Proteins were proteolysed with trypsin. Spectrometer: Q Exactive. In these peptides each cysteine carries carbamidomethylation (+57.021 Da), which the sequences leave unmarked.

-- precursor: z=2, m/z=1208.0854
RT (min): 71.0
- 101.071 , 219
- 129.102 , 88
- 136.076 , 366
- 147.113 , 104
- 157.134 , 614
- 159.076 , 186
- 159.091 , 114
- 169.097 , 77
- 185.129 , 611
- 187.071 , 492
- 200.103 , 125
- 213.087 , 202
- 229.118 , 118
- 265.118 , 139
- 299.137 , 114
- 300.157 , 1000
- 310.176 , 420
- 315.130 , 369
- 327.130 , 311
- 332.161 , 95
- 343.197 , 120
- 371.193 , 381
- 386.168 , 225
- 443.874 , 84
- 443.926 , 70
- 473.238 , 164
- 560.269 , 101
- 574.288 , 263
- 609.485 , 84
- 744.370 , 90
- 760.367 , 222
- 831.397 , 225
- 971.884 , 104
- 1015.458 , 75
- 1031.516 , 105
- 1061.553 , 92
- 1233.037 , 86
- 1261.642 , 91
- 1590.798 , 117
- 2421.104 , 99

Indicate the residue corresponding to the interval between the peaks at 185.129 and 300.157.
The two peaks differ by 115.028; this matches aspartate (D), residue mass 115.027.

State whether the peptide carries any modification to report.
None.

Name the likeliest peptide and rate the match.
1) ALDAQPDNPAYLDSLAWTYYK (almost certain)

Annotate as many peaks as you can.
147.113 y1+ | 310.176 y2+ | 473.238 y3+ | 574.288 y4+ | 760.367 y5+ | 831.397 y6+ | 1031.516 y8+ | 1590.798 y13+ | 185.129 b2+ | 300.157 b3+ | 371.193 b4+ | 129.102 y1-H2O+ | 157.134 a2+ | 343.197 a4+ | 159.076 int(DA-CO) | 169.097 int(PA) | 187.071 int(DA) | 200.103 int(AQ) | 213.087 int(PD) | 229.118 int(LD) | 265.118 int(TY) | 315.130 int(DAQ) | 327.130 int(PDN) | 332.161 int(PAY) | 560.269 int(PAYLD) | 101.071 imm. Q | 136.076 imm. Y | 159.091 imm. W

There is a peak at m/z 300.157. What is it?
The ion b3+ gives the peak at m/z 300.157; it corresponds to the first 3 residues (ALD), charge 1+.

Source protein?
Tetratricopeptide repeat protein (HMPREF9195_01692, A0AA87NT82, Treponema medium), residues 168 to 188.

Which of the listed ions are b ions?
b2, b3 and b4.

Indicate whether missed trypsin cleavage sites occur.
Count: 0.